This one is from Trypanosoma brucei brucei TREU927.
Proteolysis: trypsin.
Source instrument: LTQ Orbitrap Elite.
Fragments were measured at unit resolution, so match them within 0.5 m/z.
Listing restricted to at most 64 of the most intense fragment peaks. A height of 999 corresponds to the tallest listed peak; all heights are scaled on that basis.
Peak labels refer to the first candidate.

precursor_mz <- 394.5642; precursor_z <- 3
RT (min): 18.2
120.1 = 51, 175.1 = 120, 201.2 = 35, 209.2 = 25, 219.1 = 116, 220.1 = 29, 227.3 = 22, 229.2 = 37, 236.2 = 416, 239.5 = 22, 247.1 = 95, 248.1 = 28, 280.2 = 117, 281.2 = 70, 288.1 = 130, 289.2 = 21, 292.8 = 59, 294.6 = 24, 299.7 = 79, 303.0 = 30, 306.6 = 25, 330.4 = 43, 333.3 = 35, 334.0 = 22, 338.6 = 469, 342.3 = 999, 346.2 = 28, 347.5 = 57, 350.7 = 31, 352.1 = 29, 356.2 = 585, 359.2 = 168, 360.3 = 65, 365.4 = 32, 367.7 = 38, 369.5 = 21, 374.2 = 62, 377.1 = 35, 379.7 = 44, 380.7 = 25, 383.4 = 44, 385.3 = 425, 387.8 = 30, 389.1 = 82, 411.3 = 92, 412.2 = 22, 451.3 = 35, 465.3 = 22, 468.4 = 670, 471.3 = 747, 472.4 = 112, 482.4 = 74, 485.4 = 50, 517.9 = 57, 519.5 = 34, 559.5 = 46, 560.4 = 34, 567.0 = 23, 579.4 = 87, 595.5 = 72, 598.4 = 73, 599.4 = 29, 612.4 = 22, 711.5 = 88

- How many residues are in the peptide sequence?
  Its length is 10 residues.

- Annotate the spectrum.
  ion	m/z
y1	175.1
y3	374.2
y4	471.3
y4^2	236.2
y8^2	468.4
y9^2	517.9
b2	247.1
b6	711.5
b2-H2O	229.2
a2	219.1
b6^2 or y3-H2O	356.2
y4 13C	472.4

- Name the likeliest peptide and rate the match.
  1) FVTHILPAQR, confident

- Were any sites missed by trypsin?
  The peptide contains none.